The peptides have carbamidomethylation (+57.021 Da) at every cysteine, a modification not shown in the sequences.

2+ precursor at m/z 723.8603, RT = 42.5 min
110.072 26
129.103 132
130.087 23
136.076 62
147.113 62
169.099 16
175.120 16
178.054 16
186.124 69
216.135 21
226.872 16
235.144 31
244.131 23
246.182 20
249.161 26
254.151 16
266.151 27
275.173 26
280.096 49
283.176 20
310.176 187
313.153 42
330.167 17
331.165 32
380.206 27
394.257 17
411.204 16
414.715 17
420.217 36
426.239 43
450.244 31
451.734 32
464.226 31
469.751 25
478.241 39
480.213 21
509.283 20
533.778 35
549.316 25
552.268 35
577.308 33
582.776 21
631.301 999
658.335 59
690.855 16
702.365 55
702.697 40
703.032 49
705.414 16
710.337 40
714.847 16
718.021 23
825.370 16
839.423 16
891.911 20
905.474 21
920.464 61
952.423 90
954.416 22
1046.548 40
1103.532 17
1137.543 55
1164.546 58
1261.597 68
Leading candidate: GKPPIEN[Deamidated]GEVDYK (confidence 98%)
Mods: deamidation on N7; Chemical formula: C64H99N15O23; Calculated monoisotopic mass: 1445.7038 Da; Precursor mass error: +1.5 ppm; Explained intensity: 58%; Bond coverage: 7 of 12; Protein: Mlc-2 (WBGene00272392, A0A2A6D121); Species: Pristionchus pacificus; Measured neutral mass: 1445.706 Da; Order not shown by the fragments: G1-K2, P4-I5, G8-D11
Identified fragments:
ion	m/z
y11^2	631.30
y2	310.18
y1-18	129.10
b2	186.12
y11	1261.60
y1	147.11
imm(Y)	136.08
y10	1164.55
b11	1137.54
y6	710.34
int PPIEN[Deamidated]	552.27
b3-17	266.15
y1-17	130.09
y8	954.42
y10^2	582.78
b3	283.18
y7	825.37
b2-17	169.10

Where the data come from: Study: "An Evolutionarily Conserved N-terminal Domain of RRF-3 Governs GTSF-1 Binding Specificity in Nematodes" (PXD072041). Species in the dataset: Caenorhabditis briggsae and Pristionchus pacificus. Experimental condition: material: whole animals (gravid adults); genotype: wild type; treatment: IgG control (rabbit IgG); time: adult; extract: immunoprecipitation. Enzyme used for proteolysis: trypsin. These are HCD spectra acquired on Q Exactive Plus.